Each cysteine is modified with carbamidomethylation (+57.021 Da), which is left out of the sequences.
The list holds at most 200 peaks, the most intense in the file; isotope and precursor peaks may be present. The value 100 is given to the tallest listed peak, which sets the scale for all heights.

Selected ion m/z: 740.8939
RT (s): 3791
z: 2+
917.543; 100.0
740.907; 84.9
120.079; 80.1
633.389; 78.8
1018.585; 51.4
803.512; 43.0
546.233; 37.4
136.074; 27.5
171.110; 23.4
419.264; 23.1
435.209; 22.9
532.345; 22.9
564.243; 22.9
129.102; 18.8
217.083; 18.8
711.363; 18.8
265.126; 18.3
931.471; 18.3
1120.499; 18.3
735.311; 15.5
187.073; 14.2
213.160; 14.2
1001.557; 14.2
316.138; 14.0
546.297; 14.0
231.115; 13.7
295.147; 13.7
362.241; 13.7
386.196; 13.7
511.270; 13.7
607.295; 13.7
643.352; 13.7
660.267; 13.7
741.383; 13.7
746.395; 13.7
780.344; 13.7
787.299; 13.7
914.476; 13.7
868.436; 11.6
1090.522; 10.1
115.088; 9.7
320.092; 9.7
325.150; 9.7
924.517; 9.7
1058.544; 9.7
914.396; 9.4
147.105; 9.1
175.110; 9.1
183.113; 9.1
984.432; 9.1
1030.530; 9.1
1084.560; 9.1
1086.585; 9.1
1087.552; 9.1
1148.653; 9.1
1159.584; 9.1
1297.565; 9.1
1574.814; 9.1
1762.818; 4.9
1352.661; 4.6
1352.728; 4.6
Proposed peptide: [-17.0265]-QGFFTNGLTLGSKK
Certainty: confident
Close rivals: nothing close
Formula: C68H105N17O20 | Monoisotopic mass: 1479.7722 Da | Mass error: +0.7 ppm | Bond coverage: 8 of 13 | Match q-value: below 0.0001 | Precursor neutral mass: 1479.773 Da
Annotation:
120.079: imm F
129.102: y(1)-H2O
362.241: y(3)
419.264: y(4)
532.345: y(5)
546.233: b(5)-H2O
564.243: b(5)
633.389: y(6)
660.267: b(6)-H2O
735.311: b(7)
803.512: y(8)
917.543: y(9)
1001.557: y(10)-NH3
1018.585: y(10)
1148.653: y(11)-NH3
1352.728: y(13)-NH3

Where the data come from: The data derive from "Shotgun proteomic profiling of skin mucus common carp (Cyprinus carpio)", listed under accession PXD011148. Material from Cyprinus carpio was analysed. Sample conditions: material: skin mucus; treatment: non-exposed control; group: non-exposed control. enzyme=trypsin. Run on TripleTOF 5600.